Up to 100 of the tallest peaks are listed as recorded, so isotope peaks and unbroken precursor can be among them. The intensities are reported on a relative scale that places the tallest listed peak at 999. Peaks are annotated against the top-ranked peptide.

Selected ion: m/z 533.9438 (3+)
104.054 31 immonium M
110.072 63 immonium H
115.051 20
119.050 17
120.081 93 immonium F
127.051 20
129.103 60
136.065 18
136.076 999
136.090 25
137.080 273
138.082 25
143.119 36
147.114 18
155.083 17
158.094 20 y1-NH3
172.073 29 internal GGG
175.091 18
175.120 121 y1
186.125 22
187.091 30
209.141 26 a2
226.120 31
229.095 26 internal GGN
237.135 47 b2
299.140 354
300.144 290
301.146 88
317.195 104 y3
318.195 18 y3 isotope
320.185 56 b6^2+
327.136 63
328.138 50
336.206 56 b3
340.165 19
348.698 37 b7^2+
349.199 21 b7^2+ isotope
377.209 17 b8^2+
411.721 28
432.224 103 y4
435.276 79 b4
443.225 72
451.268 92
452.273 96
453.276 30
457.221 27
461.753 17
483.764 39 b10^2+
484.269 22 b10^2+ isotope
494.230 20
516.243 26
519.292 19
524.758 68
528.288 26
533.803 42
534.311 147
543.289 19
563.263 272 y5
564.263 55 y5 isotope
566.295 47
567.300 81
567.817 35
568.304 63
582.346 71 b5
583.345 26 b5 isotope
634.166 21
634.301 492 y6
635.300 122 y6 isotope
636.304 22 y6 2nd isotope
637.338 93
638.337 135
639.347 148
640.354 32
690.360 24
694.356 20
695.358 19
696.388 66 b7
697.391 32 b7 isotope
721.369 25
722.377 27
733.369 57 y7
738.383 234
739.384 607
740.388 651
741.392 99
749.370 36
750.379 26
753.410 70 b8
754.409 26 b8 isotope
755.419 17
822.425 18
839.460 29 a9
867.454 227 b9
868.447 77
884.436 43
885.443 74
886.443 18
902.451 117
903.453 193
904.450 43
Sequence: HVVVFGGGNVAMDAAR
Confidence: 99%
Also possible: none
Mods: none
Monoisotopic mass: 1598.7987 Da
Precursor error: +6.8 ppm
Explained intensity: 29%
Bond coverage: 13 of 15
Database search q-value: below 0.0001
Protein match: Glutamate synthase (NADPH), homotetrameric (gltA, A0A4P6HJ32)
Protein positions: 294-309
Neutral mass: 1598.810 Da
Order not shown by the fragments: H1-V2
Apparently also in the isolation window: YYTADYLR (2+), giving b2 327.136, y3 451.268, y4 566.295, y5 637.338, y6 738.383

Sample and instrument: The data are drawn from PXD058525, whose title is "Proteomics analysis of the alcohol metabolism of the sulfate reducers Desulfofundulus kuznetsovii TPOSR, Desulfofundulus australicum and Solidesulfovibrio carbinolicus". Sample conditions: material: cells; genotype: wild type; treatment: electron donor: methanol; dose: 20 mM; medium: sulfate basal medium with cobalt and vitamin B12; time: mid-exponential phase. Peptides were produced with trypsin as the protease. Precursors were fragmented using HCD; instrument: Orbitrap Exploris 480.